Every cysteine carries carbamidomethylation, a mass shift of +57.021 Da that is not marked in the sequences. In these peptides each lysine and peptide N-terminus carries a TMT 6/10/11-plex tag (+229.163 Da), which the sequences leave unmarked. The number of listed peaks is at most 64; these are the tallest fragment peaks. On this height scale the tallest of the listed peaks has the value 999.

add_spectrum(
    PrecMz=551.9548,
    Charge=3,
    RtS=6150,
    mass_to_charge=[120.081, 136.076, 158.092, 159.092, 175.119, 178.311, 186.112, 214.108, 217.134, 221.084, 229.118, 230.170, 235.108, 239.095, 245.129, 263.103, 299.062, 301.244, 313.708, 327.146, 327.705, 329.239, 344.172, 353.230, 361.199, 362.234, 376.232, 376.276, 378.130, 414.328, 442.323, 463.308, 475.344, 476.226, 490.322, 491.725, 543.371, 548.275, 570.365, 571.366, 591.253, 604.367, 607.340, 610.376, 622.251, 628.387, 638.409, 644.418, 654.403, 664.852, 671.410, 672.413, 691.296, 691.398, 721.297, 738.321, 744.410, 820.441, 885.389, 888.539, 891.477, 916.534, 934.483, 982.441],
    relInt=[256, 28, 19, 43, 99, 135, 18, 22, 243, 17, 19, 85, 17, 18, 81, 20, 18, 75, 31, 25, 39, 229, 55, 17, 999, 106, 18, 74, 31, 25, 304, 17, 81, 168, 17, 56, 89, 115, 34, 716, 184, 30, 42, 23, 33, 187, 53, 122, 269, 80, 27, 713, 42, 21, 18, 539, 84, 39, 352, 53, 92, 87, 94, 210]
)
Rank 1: VLETPFFDDWR, secure
Modified residues: only the fixed ones; Molecular formula: C76[13C]4H113N16[15N]O21; Calculated monoisotopic mass: 1652.8401 Da; Error: +1.5 ppm; Share of listed intensity explained: 79%; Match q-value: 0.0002; Observed mass: 1652.843 Da; Order not fixed by the main ion series: none
Peak annotations:
y1: 175.119
y2: 361.199
y3: 476.226
y4: 591.253
y5: 738.321
y6: 885.389
y7: 982.441
y7²⁺: 491.725
b1: 329.239
b2: 442.323
b3: 571.366
b4: 672.413
b6: 916.534
y1-NH3: 158.092
y2-NH3: 344.172
y5-NH3: 721.297
b4-H2O: 654.403
a1: 301.244
a2: 414.328
a3: 543.371
a4: 644.418
a6: 888.539
int. PF-CO: 217.134
int. FD-CO: 235.108
int. PF: 245.129
int. FD: 263.103
int. FDD: 378.130
int. PFFDD: 622.251
immonium F: 120.081
immonium W: 159.092
tag ion: 230.170

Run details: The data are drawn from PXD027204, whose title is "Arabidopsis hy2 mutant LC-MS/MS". Sample origin: Arabidopsis thaliana. Sample details: strain: Col-4; material: seedlings; genotype: wild type; medium: half-strength Murashige and Skoog, 1% sucrose, agar; fraction: 5. Proteins were cut into peptides with trypsin. Run on Orbitrap Fusion Lumos, fragmented with HCD.